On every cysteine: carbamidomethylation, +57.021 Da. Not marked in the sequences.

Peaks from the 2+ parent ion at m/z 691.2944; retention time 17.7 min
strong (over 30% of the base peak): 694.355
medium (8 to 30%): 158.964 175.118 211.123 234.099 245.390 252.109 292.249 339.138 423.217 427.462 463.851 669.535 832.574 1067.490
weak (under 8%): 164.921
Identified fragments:
175.12  y1+
694.36  y6+
252.11  b3+
339.14  b4+
234.10  b3-H2O+
Match: GGHSM(ox)SDPGTTYR
Est. probability: 85%
Modified residues: oxidation on M5
Calculated monoisotopic mass: 1380.5728 Da
Precursor error: +1.0 ppm
Bond coverage: 4 of 12
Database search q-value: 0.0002
Taxon: Madurella mycetomatis
Neutral mass: 1380.574 Da
Termini: one end was not made by the enzyme
Residues the ladder does not order: G1-H3, M5-D7, P8-Y12

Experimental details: This sample is of Madurella mycetomatis origin. Cleaved with trypsin. Setup: Q Exactive, HCD.